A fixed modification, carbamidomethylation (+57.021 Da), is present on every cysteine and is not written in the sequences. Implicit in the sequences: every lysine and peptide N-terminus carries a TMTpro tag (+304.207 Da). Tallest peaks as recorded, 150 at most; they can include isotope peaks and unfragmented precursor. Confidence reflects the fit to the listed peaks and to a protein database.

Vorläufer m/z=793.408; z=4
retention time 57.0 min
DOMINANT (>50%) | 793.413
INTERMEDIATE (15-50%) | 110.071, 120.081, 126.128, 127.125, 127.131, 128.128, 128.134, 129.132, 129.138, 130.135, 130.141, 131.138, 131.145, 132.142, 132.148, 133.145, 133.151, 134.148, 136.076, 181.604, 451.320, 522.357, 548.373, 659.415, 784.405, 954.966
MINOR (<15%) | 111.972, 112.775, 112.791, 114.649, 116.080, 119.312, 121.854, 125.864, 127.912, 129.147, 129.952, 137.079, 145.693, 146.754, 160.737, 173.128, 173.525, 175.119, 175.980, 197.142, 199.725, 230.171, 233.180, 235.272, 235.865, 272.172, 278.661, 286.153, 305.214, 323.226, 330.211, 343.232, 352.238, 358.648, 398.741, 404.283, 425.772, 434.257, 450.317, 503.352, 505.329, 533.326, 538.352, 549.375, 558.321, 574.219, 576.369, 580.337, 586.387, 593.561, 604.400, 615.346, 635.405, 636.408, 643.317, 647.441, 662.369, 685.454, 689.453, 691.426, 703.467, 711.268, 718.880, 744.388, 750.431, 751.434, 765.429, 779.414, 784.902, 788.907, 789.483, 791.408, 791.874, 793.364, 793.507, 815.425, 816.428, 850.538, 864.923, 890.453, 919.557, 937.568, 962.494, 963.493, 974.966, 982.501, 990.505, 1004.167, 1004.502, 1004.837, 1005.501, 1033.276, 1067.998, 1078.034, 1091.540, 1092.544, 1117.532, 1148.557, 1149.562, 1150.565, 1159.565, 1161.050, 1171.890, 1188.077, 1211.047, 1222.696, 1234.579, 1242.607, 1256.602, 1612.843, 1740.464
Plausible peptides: {"VVTVFSVADGYSENNVFYGHHAK and a sodium ion in place of a proton (+21.982 Da), position not fixed by the fragments": "very likely"}
Protein match: WD repeat-containing protein 1 (Wdr1, O88342)
Position in protein: 512-534
Observed mass: 3169.603 Da
Assignments: 110.071 [H immonium], 120.081 [F immonium], 126.128 [tag reporter], 127.125 [tag reporter], 127.131 [tag reporter], 128.128 [tag reporter], 128.134 [tag reporter], 129.132 [tag reporter], 129.138 [tag reporter], 130.135 [tag reporter], 130.141 [tag reporter], 131.138 [tag reporter], 131.145 [tag reporter], 132.142 [tag reporter], 132.148 [tag reporter], 133.145 [tag reporter], 133.151 [tag reporter], 134.148 [tag reporter], 136.076 [Y immonium], 137.079 [Y immonium+i], 305.214 [tag ion], 330.211 [y3^2], 398.741 [y4^2], 404.283 [b1], 451.320 [y1], 503.352 [b2], 505.329 [y2-NH3], 522.357 [y2], 586.387 [b3-H2O], 604.400 [b3], 659.415 [y3], 685.454 [b4-H2O], 703.467 [b4], 788.907 [precursor-H2O^4], 793.413 [precursor^4], 850.538 [b5], 864.923 [y12^2], 919.557 [b6-H2O], 937.568 [b6], 974.966 [y14^2], 1067.998 [y16^2], 1117.532 [y17^2], 1161.050 [y18^2], 1222.696 [b9], 1234.579 [y19^2], 1256.602 [b20^2]

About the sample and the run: Source species: Mus musculus. For digestion, trypsin was used. Fragmentation: HCD; instrument: Orbitrap Eclipse.